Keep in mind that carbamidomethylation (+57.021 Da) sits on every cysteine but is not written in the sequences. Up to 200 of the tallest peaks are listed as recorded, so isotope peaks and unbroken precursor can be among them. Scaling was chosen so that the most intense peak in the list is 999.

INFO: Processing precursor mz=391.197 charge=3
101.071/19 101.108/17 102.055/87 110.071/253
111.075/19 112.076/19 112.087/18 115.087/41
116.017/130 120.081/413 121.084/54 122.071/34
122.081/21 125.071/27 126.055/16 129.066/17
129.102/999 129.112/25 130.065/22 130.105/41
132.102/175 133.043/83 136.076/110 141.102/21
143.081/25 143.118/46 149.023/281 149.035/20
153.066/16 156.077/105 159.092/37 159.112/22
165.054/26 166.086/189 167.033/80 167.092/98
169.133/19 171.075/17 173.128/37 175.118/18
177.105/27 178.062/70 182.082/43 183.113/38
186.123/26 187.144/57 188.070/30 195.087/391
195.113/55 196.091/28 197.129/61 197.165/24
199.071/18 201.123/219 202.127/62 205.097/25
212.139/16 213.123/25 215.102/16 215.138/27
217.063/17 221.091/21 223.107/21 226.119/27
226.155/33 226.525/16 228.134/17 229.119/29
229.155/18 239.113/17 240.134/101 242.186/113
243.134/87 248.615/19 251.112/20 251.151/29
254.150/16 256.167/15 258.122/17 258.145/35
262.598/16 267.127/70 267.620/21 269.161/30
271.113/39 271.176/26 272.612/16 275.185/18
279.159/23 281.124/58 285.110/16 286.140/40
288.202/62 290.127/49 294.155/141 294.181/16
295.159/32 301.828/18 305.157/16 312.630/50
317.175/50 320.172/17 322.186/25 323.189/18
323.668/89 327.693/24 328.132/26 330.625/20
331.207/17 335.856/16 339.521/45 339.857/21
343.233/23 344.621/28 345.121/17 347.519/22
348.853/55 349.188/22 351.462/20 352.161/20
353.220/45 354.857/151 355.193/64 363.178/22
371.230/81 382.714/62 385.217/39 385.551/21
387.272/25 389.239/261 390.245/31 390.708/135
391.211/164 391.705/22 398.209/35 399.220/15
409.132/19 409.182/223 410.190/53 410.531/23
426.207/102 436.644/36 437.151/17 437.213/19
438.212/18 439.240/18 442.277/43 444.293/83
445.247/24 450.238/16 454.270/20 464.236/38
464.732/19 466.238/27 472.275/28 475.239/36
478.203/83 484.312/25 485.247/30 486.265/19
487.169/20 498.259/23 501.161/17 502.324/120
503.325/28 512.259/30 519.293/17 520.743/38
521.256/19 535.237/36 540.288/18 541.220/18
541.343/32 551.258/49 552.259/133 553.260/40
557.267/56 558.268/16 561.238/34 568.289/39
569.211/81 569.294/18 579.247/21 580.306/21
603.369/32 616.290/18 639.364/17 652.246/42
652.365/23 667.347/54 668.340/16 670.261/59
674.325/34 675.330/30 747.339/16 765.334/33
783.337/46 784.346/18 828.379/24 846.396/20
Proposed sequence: GHVN(deam)CTIKEL 99%
PTMs: deamidation on N4 | Matched intensity: 25% | Backbone bonds with an ion: 7 of 9 | From protein: Reticulon-4 (RTN4, Q9NQC3) | Stretches of unproven order: G1-H2, K8-E9
What each peak is:
- 195.087: b2
- 389.239: y3
- 110.071: imm H
- 409.182: b4
- 132.102: y1
- 294.155: b3
- 502.324: y4
- 167.092: a2
- 102.055: imm E
- 243.134: y2-H2O
- 133.043: imm C(cam)
- 371.230: y3-H2O
- 569.211: b5
- 670.261: b6
- 783.337: b7
- 652.246: b6-H2O
- 520.743: b9^2+
- 765.334: b7-H2O
- 603.369: y5
- 295.159: b3 iso1
- 390.245: y3 iso1
- 472.275: TIKE internal
- 503.325: y4 iso1
- 196.091: b2 iso1
- 205.097: b4^2+
- 484.312: y4-H2O
- 343.233: TIK internal
- 352.161: HVN(deam) internal
- 111.075: imm H iso1
- 784.346: b7 iso1
- 541.220: a5
- 101.108: imm K
- 285.110: b5^2+

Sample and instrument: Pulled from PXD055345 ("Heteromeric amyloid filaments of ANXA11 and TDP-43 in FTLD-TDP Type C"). The sample material stems from Homo sapiens. Experimental condition: material: prefrontal cortex, sarkosyl-insoluble filament extract; clinical group: FTLD-TDP type C; extract: sarkosyl-insoluble, chymotrypsin digest; fraction: 1. Proteolysis: chymotrypsin. Fragmentation by HCD; spectra measured on Q Exactive Plus.